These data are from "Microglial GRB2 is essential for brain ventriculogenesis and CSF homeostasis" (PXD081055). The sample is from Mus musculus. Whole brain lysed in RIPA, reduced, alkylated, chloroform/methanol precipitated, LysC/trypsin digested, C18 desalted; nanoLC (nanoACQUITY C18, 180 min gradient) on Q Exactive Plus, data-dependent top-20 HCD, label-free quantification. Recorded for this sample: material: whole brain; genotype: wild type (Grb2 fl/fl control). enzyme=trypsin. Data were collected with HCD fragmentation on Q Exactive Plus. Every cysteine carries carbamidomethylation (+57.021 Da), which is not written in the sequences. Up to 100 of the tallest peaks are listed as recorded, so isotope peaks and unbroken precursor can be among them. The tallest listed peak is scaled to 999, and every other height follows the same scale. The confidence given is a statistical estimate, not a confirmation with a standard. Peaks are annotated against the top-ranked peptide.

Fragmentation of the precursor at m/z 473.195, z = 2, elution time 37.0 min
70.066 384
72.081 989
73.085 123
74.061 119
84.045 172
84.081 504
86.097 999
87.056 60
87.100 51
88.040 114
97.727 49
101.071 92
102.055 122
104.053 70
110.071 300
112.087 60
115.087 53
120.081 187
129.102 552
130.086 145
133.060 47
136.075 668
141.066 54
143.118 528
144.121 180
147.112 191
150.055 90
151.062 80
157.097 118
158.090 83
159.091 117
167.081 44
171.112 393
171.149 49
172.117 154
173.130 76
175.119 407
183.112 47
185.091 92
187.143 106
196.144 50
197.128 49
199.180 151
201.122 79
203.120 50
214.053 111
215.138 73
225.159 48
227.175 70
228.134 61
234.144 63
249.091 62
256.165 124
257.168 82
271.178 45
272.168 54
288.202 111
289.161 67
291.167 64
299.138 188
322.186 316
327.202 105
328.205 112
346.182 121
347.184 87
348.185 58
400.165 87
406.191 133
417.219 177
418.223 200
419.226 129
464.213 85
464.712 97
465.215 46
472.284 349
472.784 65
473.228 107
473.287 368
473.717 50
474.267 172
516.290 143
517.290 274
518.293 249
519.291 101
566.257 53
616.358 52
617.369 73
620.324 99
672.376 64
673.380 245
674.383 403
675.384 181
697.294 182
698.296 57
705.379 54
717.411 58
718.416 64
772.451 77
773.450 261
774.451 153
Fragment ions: 74.061 -> a1, 84.045 -> E-18 immonium, 88.040 -> D immonium, 102.055 -> E immonium, 104.053 -> M immonium, 112.087 -> R-17 immonium, 120.081 -> F immonium, 158.090 -> y1-17, 175.119 -> y1, 185.091 -> b2-64, 249.091 -> b2, 322.186 -> y2, 566.257 -> y4, 697.294 -> y5, 698.296 -> y5 isotope
Best hit: TM[Oxidation]MEDFR
Confidence in the match: 90%
Competing matches: none in contention
Elemental formula: C38H60N10O14S2 | Calculated mass: 944.3732 Da | Matched intensity: 13% | Bond coverage: 4 of 6 | Neutral mass: 944.375 Da